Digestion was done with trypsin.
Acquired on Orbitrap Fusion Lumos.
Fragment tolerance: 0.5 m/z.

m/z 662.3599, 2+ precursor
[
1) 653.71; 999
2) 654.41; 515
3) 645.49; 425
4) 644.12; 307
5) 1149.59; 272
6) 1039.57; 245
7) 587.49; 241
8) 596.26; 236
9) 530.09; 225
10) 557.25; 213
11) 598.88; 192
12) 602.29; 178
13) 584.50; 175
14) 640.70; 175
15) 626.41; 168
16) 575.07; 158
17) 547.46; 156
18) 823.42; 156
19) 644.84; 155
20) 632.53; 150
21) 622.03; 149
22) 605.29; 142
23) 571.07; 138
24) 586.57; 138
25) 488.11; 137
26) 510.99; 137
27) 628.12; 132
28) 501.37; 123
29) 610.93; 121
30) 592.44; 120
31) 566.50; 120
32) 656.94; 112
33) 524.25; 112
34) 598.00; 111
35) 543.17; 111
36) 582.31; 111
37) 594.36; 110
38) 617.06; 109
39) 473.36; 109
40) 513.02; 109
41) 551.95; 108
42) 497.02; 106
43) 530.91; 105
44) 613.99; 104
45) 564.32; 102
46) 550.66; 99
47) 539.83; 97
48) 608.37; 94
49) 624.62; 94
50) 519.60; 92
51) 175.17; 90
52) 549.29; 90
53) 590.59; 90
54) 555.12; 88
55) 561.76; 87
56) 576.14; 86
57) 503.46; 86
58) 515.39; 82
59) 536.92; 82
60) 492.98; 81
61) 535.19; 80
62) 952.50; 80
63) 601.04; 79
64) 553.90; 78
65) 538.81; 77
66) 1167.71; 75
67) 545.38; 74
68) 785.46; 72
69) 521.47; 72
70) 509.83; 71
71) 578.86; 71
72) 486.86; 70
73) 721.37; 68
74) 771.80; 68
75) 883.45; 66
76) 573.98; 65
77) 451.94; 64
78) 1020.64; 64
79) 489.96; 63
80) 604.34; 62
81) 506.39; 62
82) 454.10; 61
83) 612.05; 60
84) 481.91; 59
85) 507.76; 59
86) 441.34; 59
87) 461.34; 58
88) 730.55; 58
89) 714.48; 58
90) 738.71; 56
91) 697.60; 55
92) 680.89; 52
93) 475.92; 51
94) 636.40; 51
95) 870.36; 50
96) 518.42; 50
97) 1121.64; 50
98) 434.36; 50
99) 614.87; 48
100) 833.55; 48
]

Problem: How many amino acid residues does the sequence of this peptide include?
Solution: It contains 11 residues.

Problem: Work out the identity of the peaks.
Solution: 175.17 [y1 +R], 441.34 [y3 +HE], 823.42 [y7], 952.50 [y8 +E], 1039.57 [y9 +S], 501.37 [b4], 602.29 [b5 +T], 883.45 [b8 +APL], 1020.64 [b9 +H], 1149.59 [b10 +E], 473.36 [a4], 1121.64 [a10], 653.71 [prec-H2O²⁺]

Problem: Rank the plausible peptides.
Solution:
* KRSETAPLHER (near certain, 98%)

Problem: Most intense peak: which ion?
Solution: The signal at m/z 653.71 is annotated prec-H2O²⁺: the whole peptide after loss of water.